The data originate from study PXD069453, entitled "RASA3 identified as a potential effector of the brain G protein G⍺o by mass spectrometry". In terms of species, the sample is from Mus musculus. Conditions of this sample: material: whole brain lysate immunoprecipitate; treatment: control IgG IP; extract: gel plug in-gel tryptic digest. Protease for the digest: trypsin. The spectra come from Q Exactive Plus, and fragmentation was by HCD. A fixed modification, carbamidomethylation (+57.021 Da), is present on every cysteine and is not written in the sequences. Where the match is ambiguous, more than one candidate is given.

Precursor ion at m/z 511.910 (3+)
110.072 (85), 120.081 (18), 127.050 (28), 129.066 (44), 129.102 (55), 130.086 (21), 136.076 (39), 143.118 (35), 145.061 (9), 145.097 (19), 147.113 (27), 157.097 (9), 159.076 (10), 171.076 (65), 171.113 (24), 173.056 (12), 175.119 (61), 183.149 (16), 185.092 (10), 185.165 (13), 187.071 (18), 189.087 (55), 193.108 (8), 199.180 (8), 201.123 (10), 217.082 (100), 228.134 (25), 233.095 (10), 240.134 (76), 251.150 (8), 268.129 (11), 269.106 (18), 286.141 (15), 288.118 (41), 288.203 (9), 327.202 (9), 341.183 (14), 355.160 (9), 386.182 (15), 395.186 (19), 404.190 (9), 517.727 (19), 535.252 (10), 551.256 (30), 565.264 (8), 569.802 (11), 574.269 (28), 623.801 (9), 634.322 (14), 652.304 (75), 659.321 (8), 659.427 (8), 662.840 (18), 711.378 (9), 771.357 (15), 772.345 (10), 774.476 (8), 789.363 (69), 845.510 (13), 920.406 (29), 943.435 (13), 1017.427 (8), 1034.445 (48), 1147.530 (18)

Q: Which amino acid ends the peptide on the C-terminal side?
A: R, that is, arginine.

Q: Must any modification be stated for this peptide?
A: Negative.

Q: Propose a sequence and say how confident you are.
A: TDAVINMHTFNDR
Confidence in the match: high
Not ruled out: none

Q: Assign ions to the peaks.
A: 110.072 is immonium H, 120.081 is immonium F, 143.118 is internal AV-CO, 159.076 is internal DA-CO, 171.113 is internal AV, 175.119 is y1+, 187.071 is internal DA, 189.087 is a2+, 217.082 is b2+, 228.134 is internal IN, 269.106 is internal MH, 286.141 is internal DAV, 288.118 is b3+, 327.202 is internal VIN, 386.182 is y3-H2O+, 395.186 is y6++, 404.190 is y3+, 517.727 is y8++, 551.256 is y4+, 565.264 is y9-H2O++, 574.269 is y9++, 623.801 is y10++, 652.304 is y5+, 659.321 is y11++, 771.357 is y6-H2O+, 789.363 is y6+, 920.406 is y7+, 1017.427 is y8-NH3+, 1034.445 is y8+, 1147.530 is y9+

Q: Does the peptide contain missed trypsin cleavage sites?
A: None present.

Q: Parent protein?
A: Glutamate receptor ionotropic, kainate 3 (Grik3, B1AS29), residues 888 to 900.